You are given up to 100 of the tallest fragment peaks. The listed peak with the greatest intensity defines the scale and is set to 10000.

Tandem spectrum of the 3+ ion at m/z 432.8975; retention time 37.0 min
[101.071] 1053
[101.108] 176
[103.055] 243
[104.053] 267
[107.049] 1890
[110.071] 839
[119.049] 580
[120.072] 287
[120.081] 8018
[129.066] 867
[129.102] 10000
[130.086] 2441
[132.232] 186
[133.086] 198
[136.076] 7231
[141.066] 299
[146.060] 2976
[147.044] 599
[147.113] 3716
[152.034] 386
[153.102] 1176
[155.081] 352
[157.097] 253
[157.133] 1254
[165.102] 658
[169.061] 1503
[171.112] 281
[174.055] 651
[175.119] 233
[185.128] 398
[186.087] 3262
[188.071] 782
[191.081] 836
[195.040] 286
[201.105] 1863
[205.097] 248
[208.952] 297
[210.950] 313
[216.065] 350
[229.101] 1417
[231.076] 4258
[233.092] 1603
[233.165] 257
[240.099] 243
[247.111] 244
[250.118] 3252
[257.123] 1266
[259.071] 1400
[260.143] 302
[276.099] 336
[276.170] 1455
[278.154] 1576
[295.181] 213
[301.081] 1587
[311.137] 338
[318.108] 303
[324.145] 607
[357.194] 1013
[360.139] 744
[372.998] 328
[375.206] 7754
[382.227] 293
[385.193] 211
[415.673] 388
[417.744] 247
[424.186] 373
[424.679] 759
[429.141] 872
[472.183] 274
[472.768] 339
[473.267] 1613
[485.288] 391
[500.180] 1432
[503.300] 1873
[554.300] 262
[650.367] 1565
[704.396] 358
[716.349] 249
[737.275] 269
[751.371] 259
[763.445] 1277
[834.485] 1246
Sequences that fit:
1) NYGQALFKPMK | 0.99
Mods: none; Chemical formula: C60H93N15O15S; Precursor error: +0.8 ppm; Matched intensity: 65%; Bonds covered: 7 of 10; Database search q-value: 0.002; Protein: Extracellular serine/threonine protein kinase FAM20C (FAM20C, Q8IXL6); Protein's organism: Homo sapiens; Measured neutral mass: 1295.671 Da
Assignments: y1 +K = 147.113; y2 +M = 278.154; y3 +P = 375.206; y4 +K = 503.300; y5 +F = 650.367; y6 +L = 763.445; y6 2+ = 382.227; y7 +A = 834.485; y7 2+ = 417.744; y1-H2O = 129.102; y1-NH3 = 130.086; y2-H2O = 260.143; y3-H2O = 357.194; y4-H2O = 485.288; y8-NH3 2+ = 473.267; b3-NH3 = 318.108; a2 = 250.118; internal AL-CO = 157.133; internal AL = 185.128; internal GQ = 186.087; internal PM-CO = 201.105; internal PM = 229.101; internal GQA = 257.123; internal FK = 276.170; immonium Q = 101.071; immonium K = 101.108; immonium M = 104.053; immonium F = 120.081; immonium Y = 136.076

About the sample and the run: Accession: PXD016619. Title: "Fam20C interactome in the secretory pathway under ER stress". The sample was sourced from Homo sapiens. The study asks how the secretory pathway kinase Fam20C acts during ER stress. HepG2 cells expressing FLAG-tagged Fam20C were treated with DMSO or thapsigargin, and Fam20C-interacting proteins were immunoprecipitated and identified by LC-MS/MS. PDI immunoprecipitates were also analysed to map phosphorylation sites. The proteins had been digested by trypsin. Run on Q Exactive, fragmented with HCD.